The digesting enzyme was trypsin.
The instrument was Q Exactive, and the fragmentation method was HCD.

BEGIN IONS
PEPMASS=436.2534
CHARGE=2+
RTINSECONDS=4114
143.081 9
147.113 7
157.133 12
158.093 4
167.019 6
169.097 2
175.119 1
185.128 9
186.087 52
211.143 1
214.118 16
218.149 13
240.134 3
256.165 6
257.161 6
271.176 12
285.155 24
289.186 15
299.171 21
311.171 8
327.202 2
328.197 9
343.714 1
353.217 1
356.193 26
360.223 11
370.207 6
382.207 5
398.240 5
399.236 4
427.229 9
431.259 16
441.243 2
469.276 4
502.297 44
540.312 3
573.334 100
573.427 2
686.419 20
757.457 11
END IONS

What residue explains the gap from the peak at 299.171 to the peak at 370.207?
The distance between the peaks is 71.036, which fits the residue mass of alanine (A), 71.037.

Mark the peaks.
{"y1": 147.113, "y2": 218.149, "y3": 289.186, "y4": 360.223, "y5": 431.259, "y6": 502.297, "y7": 573.334, "y8": 686.419, "y8++": 343.714, "y9": 757.457, "b2": 186.087, "b3": 299.171, "b4": 370.207, "b5": 441.243, "a2": 158.093, "a3": 271.176, "internal-AA": 143.081, "internal-AI-CO": 157.133, "internal-AI": 185.128, "internal-AAA": 214.118, "internal-AIA": 256.165, "internal-AAAA": 285.155, "internal-AIAA": 327.202}

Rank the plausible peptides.
[Carbamyl]-AAIAAAAAAK
Probability correct: 85%
Lower-ranked matches: none in contention

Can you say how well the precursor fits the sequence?
Theoretical m/z = 436.2534, thus error = -0.1 ppm.

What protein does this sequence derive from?
Large ribosomal subunit protein eL14 (Rpl14, Q63507), residues 148 to 157; the same sequence is also encoded elsewhere (other genes: 1).

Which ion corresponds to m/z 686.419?
m/z 686.419 is due to y8, that is, the last 8 residues (IAAAAAAK), charge 1+.

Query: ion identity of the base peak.
That's y7 at m/z 573.334, in other words the last 7 residues (AAAAAAK), charge 1+.